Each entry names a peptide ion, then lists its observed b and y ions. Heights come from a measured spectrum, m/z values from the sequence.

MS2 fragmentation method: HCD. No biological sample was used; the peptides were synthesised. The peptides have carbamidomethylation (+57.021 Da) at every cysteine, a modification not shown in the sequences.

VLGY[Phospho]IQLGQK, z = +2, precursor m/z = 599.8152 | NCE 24
[147.113,3] [y1]
[213.160,37] [b2]
[270.181,4] [b3]
[332.193,9] [y3]
[445.277,5] [y4]
[493.739,16] [y8++]
[513.211,7] [b4]
[550.281,43] [y9++]
[573.336,5] [y5]
[626.295,3] [b5]
[686.420,10] [y6]
[754.354,2] [b6]
[867.438,4] [b7]
[929.449,6] [y7]
[986.471,100] [y8]
[1052.518,2] [b9]
[1099.555,4] [y9]

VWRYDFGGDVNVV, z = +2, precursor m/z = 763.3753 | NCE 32
[118.086,2] [y1]
[217.155,12] [y2]
[286.155,4] [b2]
[331.198,1] [y3]
[434.211,2] [b6++]
[442.256,8] [b3]
[548.746,44] [b9++]
[598.280,5] [b10++]
[605.319,3] [b4]
[655.302,7] [b11++]
[704.836,16] [b12++]
[720.346,22] [b5]
[867.415,11] [b6]
[924.436,7] [b7]
[981.458,10] [b8]
[1096.485,100] [b9]
[1195.553,22] [b10]
[1309.596,48] [b11]

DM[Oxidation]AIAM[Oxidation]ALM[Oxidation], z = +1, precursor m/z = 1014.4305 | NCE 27
[166.053,16] [y1]
[263.070,24] [b2]
[279.137,36] [y2]
[334.107,84] [b3]
[350.174,31] [y3]
[447.191,53] [b4]
[497.210,74] [y4]
[518.228,56] [b5]
[568.247,90] [y5]
[665.263,63] [b6]
[681.331,14] [y6]
[736.300,100] [b7]
[752.368,14] [y7]
[849.384,38] [b8]
[899.404,1] [y8]

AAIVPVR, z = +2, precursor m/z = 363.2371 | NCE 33
[143.081,13] [b2]
[175.119,47] [y1]
[256.166,13] [b3]
[274.187,3] [y2]
[371.240,100] [y3]
[470.309,61] [y4]
[583.393,45] [y5]
[654.430,7] [y6]

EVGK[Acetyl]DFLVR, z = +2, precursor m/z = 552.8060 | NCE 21
[175.119,39] [y1]
[229.118,22] [b2]
[274.187,31] [y2]
[286.140,1] [b3]
[387.271,22] [y3]
[410.240,10] [y6++]
[438.751,59] [y7++]
[456.245,6] [b4]
[488.285,8] [y8++]
[534.340,25] [y4]
[571.272,2] [b5]
[649.367,100] [y5]
[718.341,2] [b6]
[819.472,6] [y6]
[831.425,2] [b7]
[876.494,75] [y7]
[930.493,3] [b8]